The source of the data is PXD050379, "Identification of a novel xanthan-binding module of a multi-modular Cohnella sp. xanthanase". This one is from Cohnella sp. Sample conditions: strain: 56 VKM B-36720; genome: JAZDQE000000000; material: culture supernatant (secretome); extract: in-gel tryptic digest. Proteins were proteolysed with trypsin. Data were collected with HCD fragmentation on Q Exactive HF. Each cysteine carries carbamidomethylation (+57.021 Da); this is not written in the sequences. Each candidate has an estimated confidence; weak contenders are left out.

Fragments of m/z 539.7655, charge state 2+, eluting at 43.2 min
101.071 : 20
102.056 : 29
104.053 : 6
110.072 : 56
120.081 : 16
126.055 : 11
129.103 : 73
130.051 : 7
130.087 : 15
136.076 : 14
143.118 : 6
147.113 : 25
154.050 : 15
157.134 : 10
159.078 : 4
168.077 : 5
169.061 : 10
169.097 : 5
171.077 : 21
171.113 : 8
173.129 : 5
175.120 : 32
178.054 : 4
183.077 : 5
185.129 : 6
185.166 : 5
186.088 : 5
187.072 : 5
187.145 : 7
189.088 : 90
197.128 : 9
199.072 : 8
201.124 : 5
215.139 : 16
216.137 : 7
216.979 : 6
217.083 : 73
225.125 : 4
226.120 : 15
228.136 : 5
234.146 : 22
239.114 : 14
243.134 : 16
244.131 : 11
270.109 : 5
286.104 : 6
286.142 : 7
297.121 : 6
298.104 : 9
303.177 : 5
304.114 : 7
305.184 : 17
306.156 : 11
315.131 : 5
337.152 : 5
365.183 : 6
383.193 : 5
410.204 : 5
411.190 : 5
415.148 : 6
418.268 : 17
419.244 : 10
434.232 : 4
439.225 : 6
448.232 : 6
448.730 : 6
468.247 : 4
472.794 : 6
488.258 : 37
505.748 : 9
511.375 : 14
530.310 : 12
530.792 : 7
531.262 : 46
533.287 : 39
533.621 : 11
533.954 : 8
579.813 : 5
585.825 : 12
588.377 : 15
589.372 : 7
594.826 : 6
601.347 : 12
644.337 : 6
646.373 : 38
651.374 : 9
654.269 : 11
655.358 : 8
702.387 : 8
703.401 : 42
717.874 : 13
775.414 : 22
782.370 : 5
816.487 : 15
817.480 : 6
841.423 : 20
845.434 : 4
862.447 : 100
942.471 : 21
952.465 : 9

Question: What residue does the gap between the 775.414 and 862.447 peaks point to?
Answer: Subtraction gives 87.033, which matches the residue mass of serine (S) (87.032).

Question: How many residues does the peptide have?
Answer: Peptide length = 9 residues.

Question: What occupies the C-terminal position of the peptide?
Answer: The residue is arginine (R).

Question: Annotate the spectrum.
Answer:
y1 +R	175.12
y2 +M	306.16
y3 +L	419.24
y4 +N	533.29
y5 +L	646.37
y6 +E	775.41
y7 +S	862.45
b2 +SE	217.08
b3 +S	304.11
b2-H2O	199.07
b3-H2O	286.10
b4-H2O	415.15
a2	189.09
immonium E	102.06
immonium M	104.05

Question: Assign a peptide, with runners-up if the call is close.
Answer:
1. SESELNLMR (0.99)

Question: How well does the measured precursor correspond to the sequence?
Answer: The m/z should be 539.7635 in theory, so the error is +3.7 ppm.

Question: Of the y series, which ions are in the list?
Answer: y1, y2, y3, y4, y5, y6 and y7.

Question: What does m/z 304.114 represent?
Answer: The ion at m/z 304.114 is b3, corresponding to the first 3 residues (SES), charge 1+.

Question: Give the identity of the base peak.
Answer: Ion: y7. m/z: 862.447. Corresponds to the last 7 residues (SELNLMR), charge 1+.